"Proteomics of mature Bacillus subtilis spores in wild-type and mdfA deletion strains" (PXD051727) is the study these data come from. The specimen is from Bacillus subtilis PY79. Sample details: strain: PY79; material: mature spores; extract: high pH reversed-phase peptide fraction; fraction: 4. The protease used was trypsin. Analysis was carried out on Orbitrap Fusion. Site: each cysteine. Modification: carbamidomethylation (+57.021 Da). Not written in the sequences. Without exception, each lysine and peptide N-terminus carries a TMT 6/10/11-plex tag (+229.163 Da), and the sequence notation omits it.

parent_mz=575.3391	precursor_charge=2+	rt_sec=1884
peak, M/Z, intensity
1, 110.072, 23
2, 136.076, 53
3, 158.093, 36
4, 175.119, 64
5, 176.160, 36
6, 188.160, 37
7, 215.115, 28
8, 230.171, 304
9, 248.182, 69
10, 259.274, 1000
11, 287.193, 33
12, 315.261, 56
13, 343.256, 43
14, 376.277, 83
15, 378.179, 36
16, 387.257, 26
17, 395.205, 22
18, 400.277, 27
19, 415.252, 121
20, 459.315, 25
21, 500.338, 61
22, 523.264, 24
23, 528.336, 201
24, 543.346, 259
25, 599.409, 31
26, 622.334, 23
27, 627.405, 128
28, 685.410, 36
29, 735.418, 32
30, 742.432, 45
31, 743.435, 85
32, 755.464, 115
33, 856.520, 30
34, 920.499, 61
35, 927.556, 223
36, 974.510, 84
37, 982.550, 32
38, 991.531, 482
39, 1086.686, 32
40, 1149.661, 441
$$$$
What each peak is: imm(Y) at 136.076, y1-NH3 at 158.093, y1 at 175.119, y2-NH3 at 215.115, cleaved tag at 230.171, b1 at 287.193, y3-NH3 at 378.179, a2 at 387.257, y3 at 395.205, b2 at 415.252, a3 at 500.338, y4 at 523.264, b3 at 528.336, a4 at 599.409, y5 at 622.334, b4 at 627.405, y6 at 735.418, b5 at 755.464, parent at 1149.661
Interpretation: GQLVQYGR
Confidence in the match: 90%
Other contenders: none close
Modified residues: only the fixed ones
Precursor mass error: +11.4 ppm
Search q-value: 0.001
Protein's organism: Bacillus subtilis
Neutral mass: 1148.664 Da
Residues the ladder does not order: Y6-G7